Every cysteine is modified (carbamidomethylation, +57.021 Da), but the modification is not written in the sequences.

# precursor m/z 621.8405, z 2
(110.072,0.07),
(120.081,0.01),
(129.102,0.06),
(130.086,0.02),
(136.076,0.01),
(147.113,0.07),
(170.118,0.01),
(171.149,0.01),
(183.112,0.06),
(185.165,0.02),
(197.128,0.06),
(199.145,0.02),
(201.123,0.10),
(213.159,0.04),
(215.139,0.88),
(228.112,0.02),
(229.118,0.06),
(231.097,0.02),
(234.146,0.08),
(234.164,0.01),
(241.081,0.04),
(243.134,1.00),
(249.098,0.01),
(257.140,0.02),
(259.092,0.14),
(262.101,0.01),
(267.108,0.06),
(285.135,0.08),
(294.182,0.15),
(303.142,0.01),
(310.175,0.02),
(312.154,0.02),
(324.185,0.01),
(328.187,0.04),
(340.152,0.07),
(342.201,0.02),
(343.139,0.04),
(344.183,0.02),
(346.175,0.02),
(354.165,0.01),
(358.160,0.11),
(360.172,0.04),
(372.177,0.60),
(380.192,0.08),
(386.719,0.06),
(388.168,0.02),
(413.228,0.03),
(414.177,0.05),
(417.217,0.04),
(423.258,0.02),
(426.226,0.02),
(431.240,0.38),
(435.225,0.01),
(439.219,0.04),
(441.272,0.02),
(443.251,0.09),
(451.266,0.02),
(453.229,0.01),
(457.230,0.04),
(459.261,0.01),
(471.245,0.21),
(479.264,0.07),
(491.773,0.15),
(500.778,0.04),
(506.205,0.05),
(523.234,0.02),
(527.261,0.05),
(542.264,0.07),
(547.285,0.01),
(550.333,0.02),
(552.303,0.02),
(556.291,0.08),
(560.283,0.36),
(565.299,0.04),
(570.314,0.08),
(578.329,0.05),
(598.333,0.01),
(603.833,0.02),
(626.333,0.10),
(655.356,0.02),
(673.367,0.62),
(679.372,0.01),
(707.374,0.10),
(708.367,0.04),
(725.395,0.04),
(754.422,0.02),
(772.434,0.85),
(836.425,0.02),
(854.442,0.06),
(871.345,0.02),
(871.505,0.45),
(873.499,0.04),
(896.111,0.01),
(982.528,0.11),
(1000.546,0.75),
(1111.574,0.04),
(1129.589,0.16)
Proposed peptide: LEEVVIEHFK - firm, 99%
Modifications: none
Calculated monoisotopic mass: 1241.6656 Da
Source protein: Fanconi anemia group M protein (FANCM, Q8IYD8)
Location: 453-462
Taxon: Homo sapiens
Observed mass: 1241.666 Da
Fragment annotation: y1 147.113, y2 294.182, y3 431.240, y4 560.283, y5 673.367, y6 772.434, y6++ 386.719, y7 871.505, y8 1000.546, y8++ 500.778, y9 1129.589, y9++ 565.299, b2 243.134, b3 372.177, b4 471.245, b5 570.314, y1-H2O 129.102, y1-NH3 130.086, y3-H2O 413.228, y5-H2O 655.356, y6-H2O 754.422, y8-H2O 982.528, y8-H2O++ 491.773, y9-H2O 1111.574, y9-H2O++ 556.291, b3-H2O 354.165, b5-H2O 552.303, a2 215.139, a3 344.183, a4 443.251, internal VV-CO 171.149, internal VI-CO 185.165, internal VV 199.145, internal EV-CO 201.123, internal VI 213.159, internal EV 229.118, internal EE-CO 231.097, internal EE-H2O 241.081, internal EH-H2O 249.098, internal HF-CO 257.140, internal EE 259.092, internal EH 267.108, internal HF 285.135, internal EVV-H2O 310.175, internal EVV 328.187, internal EEV-H2O 340.152, internal VIE 342.201, internal EEV 358.160, internal IEH 380.192, internal EHF 414.177, internal EVVI 441.272, internal EEVV 457.230, internal VIEH 479.264, internal IEHF 527.261, immonium H 110.072, immonium F 120.081

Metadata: The biological source of the sample is Homo sapiens. For digestion, trypsin was used. Peptides were fragmented with HCD.